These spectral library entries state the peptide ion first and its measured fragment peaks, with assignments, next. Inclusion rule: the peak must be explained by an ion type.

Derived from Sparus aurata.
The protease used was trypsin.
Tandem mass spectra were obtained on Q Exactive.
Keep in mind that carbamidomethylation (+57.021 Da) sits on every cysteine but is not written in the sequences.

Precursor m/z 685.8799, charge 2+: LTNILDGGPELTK
[129.102,37] = y(1)-H2O, [147.113,36] = y(1), [197.128,54] = b(2)-H2O, [215.139,31] = b(2), [311.171,91] = b(3)-H2O, [329.181,100] = b(3), [701.379,94] = y(7), [816.408,90] = y(8), [929.489,82] = y(9)
Certainty: near certain